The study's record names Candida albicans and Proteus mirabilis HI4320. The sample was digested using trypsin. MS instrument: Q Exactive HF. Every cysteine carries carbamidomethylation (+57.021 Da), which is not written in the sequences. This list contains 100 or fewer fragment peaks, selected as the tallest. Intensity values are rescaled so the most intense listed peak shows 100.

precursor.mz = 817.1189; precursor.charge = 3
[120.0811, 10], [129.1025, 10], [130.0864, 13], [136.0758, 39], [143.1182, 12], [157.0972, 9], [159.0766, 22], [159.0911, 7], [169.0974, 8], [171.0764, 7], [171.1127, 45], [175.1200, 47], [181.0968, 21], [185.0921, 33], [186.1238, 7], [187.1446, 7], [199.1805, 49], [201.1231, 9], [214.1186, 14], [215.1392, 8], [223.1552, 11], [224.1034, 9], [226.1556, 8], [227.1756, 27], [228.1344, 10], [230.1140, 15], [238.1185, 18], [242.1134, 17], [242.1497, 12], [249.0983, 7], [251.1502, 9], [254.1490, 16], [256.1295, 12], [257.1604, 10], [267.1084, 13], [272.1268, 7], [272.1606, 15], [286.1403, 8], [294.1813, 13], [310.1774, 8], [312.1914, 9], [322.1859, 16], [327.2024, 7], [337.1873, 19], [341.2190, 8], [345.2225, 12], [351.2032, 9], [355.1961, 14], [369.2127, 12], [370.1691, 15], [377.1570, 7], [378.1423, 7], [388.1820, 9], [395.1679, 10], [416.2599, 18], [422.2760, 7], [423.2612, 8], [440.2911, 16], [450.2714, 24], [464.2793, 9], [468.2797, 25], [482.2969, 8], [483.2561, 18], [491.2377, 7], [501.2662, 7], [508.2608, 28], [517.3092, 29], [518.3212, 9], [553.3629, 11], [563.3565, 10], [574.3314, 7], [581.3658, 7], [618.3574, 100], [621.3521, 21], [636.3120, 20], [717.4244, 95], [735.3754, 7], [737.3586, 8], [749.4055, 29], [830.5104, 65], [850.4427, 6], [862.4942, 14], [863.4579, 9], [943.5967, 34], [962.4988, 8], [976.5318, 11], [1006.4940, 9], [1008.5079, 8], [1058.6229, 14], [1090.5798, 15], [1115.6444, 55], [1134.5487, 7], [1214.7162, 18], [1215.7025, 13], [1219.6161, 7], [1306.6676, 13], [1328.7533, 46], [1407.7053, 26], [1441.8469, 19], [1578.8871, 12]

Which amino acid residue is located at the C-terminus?
R, that is, arginine.

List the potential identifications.
IGTTGAIQEHINVGDILVTTAAVR
Confidence: 0.99
Other contenders: none

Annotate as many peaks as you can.
175.1200,y(1)
345.2225,y(3)
416.2599,y(4)
517.3092,y(5)
618.3574,y(6)
717.4244,y(7)
830.5104,y(8)
943.5967,y(9)
1058.6229,y(10)
1115.6444,y(11)
1214.7162,y(12)
1328.7533,y(13)
1441.8469,y(14)
1578.8871,y(15)
171.1127,b(2)
272.1606,b(3)
501.2662,b(6)
1008.5079,b(10)
257.1604,y(2)-17
254.1490,b(3)-18
355.1961,b(4)-18
483.2561,b(6)-18
143.1182,a(2)
129.1025,int. VG-28
157.0972,int. VG
159.0766,int. GT
186.1238,int. NV-28
199.1805,int. IL-28
201.1231,int. VT
214.1186,int. NV
223.1552,int. HI-28
227.1756,int. IL
228.1344,int. IN
230.1140,int. TGA
242.1497,int. IQ
249.0983,int. EH-18
251.1502,int. HI
267.1084,int. EH
286.1403,int. GDI
327.2024,int. INV
377.1570,int. QEH-18
395.1679,int. QEH

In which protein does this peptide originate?
Uridine phosphorylase (udp, B4EWC5, Proteus mirabilis), residues 90 to 113.

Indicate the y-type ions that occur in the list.
y1, y3, y4, y5, y6, y7, y8, y9, y10, y11, y12, y13, y14 and y15.

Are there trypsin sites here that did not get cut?
None were missed.

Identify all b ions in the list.
b2, b3, b6 and b10.